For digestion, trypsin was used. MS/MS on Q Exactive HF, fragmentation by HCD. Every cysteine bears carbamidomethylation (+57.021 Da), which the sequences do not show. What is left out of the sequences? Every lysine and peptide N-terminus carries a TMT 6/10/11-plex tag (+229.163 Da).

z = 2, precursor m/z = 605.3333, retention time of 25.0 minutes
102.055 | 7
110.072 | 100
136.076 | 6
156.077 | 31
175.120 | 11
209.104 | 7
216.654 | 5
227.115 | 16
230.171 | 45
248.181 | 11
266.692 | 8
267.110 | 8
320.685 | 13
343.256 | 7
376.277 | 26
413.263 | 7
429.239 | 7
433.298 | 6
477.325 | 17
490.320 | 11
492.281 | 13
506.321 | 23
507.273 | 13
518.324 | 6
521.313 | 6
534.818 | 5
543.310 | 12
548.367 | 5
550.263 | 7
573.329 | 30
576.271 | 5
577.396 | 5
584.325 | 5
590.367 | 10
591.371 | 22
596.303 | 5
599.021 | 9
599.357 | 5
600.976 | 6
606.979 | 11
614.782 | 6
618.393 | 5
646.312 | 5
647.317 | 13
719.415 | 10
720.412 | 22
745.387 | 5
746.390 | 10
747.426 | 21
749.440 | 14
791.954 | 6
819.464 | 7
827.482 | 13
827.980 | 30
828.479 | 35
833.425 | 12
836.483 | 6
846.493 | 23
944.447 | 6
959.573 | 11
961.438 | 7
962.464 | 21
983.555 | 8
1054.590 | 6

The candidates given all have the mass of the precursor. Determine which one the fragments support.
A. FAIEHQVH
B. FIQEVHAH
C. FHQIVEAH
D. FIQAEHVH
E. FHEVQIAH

B, namely FIQEVHAH.

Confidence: almost certain
Assignments: imm. E at 102.055; imm. H at 110.072; y1 at 156.077; y2-H2O at 209.104; y2 at 227.115; whole tag at 230.171; b2 at 490.320; b6^2+ at 492.281; b4 at 747.426; b5-H2O at 828.479; y7 at 833.425; b5 at 846.493; b6 at 983.555; b7 at 1054.590